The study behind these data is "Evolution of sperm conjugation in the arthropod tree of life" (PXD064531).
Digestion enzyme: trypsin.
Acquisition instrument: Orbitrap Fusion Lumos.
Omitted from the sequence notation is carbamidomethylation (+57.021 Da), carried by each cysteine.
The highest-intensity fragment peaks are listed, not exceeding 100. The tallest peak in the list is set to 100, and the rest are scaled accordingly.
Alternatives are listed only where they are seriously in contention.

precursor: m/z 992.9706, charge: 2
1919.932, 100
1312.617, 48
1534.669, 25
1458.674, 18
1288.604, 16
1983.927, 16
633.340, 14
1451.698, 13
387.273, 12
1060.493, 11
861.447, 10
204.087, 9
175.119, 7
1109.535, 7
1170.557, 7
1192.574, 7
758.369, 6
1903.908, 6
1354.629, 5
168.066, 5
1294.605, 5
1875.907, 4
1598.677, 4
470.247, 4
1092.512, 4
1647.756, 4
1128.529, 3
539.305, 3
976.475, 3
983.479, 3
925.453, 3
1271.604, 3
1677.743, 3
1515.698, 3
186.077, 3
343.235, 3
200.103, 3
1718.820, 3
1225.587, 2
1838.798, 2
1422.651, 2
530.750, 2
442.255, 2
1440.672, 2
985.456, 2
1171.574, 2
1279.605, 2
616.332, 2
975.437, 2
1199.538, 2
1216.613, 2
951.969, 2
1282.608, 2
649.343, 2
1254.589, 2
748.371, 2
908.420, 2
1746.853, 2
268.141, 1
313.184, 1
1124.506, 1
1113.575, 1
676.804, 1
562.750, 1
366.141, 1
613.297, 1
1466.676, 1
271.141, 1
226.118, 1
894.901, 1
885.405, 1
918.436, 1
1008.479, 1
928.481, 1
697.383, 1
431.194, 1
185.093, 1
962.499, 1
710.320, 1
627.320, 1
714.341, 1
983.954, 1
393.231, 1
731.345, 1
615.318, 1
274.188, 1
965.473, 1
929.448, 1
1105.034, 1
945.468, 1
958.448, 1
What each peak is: y1 175.119 | y2 274.188 | y3 387.273 | y5 633.340 | y6 748.371 | y7 861.447 | y8 976.475 | y10 1170.557 | y11 1271.604 | y13 1515.698 | b4 470.247 | b6 714.341 | b10 1124.506 | b10++ 562.750 | b12++ 676.804 | b14 1598.677 | y6-NH3 731.345 | y11-NH3 1254.589 | y13-CH4SO 1451.698 | b9-CH4SO 945.468 | b10-CH4SO 1060.493 | b12-CH4SO 1288.604 | b14-CH4SO 1534.669 | b15-CH4SO 1647.756 | a4 442.255 | precursor-H2O++ 983.954
ID: GQQRPM(ox)TGHDIDMDLVR
Assignment confidence: 0.99
Modifications: oxidation on M6 | Chemical formula: C80H133N27O28S2 | Calculated mass: 1983.9255 Da | Error: +0.6 ppm | Matched intensity: 31% | Bonds covered: 10 of 16